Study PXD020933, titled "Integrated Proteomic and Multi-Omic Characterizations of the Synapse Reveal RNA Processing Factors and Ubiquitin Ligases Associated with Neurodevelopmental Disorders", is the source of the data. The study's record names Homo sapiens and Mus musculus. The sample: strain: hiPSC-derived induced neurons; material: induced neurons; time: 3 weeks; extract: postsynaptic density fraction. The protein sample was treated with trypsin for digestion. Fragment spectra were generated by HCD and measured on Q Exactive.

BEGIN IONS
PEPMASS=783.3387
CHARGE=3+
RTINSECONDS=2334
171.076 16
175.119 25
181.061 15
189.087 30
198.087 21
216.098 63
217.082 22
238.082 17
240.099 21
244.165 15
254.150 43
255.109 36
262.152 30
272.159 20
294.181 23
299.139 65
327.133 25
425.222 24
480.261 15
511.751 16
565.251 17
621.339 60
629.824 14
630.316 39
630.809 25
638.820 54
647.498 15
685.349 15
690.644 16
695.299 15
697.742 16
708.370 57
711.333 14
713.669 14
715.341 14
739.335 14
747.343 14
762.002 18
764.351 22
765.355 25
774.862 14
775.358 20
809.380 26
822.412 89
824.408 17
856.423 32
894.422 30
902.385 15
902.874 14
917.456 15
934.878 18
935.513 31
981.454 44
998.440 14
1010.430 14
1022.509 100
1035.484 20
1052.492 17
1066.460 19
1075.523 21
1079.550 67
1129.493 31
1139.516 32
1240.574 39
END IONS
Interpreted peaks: none
Proposed peptide: no reliable match
Measured neutral mass: 2346.994 Da